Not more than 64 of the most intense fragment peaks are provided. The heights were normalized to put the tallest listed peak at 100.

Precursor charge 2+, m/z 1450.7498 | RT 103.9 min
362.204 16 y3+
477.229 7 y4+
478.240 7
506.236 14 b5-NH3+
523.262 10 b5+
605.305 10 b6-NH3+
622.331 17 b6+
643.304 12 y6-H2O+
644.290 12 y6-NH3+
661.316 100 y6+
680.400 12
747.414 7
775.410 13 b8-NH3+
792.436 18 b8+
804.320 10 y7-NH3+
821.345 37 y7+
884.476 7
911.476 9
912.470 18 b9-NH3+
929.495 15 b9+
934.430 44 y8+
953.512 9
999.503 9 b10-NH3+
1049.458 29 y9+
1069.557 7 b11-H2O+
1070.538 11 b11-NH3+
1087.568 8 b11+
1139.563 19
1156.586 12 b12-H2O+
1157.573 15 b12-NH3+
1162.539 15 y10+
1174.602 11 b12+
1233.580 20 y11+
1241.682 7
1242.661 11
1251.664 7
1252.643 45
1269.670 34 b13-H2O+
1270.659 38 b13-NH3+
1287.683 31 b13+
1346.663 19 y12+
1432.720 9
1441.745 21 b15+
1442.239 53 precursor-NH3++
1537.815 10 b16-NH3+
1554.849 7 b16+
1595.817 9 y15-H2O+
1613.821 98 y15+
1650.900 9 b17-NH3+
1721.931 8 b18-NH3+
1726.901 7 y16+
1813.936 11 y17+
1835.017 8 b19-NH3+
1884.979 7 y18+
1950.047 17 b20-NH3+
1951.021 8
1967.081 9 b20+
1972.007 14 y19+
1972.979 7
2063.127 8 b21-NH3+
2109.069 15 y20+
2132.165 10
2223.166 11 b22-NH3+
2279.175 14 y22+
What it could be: {"QVASHVGLHSASIPGILALDLC[+57.0215]PSDTNK": "confident"}
Chemical formula: C125H206N36O41S | Theoretical neutral mass: 2899.4862 Da | Error: -0.4 ppm | Backbone bonds with an ion: 18 of 27 | Protein match: Pre-mRNA-processing factor 19 (Prpf19, Q99KP6) | Protein positions: 209-236 | Neutral mass: 2899.485 Da | Order taken from the database: Q1-H5, G7-L8, P14-G15, P23-S24, T26-K28

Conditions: The sample under study is from Mus musculus. Sample conditions: genotype: wild type. Proteins were cut into peptides with trypsin. Peptide fragmentation: HCD.